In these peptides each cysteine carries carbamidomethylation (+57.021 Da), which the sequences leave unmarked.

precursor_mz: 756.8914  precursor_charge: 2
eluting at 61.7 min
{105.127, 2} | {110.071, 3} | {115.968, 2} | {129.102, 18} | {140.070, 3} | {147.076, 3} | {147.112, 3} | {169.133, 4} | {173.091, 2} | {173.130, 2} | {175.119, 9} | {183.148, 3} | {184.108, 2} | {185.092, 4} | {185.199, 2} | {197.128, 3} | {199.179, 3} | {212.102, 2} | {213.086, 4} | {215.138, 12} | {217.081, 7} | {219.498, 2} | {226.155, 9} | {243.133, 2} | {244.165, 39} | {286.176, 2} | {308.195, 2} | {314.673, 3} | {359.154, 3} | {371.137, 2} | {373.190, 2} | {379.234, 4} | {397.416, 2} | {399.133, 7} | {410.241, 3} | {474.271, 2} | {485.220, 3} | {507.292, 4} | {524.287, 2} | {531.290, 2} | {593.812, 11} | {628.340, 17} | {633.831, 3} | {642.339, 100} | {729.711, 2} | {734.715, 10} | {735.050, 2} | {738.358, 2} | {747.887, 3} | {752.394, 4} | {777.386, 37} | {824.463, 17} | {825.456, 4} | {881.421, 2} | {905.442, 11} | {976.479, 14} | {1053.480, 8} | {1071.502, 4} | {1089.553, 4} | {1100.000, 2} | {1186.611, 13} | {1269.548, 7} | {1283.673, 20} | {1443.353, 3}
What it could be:
1) QTPPLAQPSASPYR - 0.99
Mods: none
Backbone bonds with an ion: 7 of 13
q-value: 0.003
Residues whose order the peaks leave open: Q1-T2, P8-Y13
Ions assigned:
{105.127, 2} "unknown" | {110.071, 3} "unknown" | {115.968, 2} "unknown" | {129.102, 18} "unknown" | {140.070, 3} "unknown" | {147.076, 3} "unknown" | {147.112, 3} "unknown" | {169.133, 4} "unknown" | {173.091, 2} "unknown" | {173.130, 2} "unknown" | {175.119, 9} "y(1)" | {183.148, 3} "unknown" | {184.108, 2} "unknown" | {185.092, 4} "internal PS" | {185.199, 2} "unknown" | {197.128, 3} "unknown" | {199.179, 3} "unknown" | {212.102, 2} "b(2)-H2O" | {213.086, 4} "b(2)-NH3" | {215.138, 12} "unknown" | {217.081, 7} "unknown" | {219.498, 2} "unknown" | {226.155, 9} "unknown" | {243.133, 2} "unknown" | {244.165, 39} "unknown" | {286.176, 2} "unknown" | {308.195, 2} "internal PPL" | {314.673, 3} "unknown" | {359.154, 3} "unknown" | {371.137, 2} "unknown" | {373.190, 2} "unknown" | {379.234, 4} "internal PPLA" | {397.416, 2} "unknown" | {399.133, 7} "unknown" | {410.241, 3} "internal PLAQ" | {474.271, 2} "unknown" | {485.220, 3} "unknown" | {507.292, 4} "internal PPLAQ" | {524.287, 2} "unknown" | {531.290, 2} "unknown" | {593.812, 11} "y(11)²⁺" | {628.340, 17} "unknown" | {633.831, 3} "y(12)-NH3²⁺" | {642.339, 100} "y(12)²⁺" | {729.711, 2} "unknown" | {734.715, 10} "unknown" | {735.050, 2} "unknown" | {738.358, 2} "unknown" | {747.887, 3} "precursor-H2O²⁺" | {752.394, 4} "unknown" | {777.386, 37} "y(7)" | {824.463, 17} "unknown" | {825.456, 4} "unknown" | {881.421, 2} "unknown" | {905.442, 11} "y(8)" | {976.479, 14} "y(9)" | {1053.480, 8} "unknown" | {1071.502, 4} "unknown" | {1089.553, 4} "y(10)" | {1100.000, 2} "unknown" | {1186.611, 13} "y(11)" | {1269.548, 7} "unknown" | {1283.673, 20} "y(12)" | {1443.353, 3} "unknown"

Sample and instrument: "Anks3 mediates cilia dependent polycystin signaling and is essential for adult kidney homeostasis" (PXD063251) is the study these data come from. The sample under study is from Mus musculus. Experimental condition: strain: Pkd1 flox/flox; Pax8rtTA; TetOCre; material: primary kidney cell culture; extract: anti-Anks3 immunoprecipitate, 75 kDa gel band. The proteins were cleaved with trypsin. Instrument: Q Exactive Plus.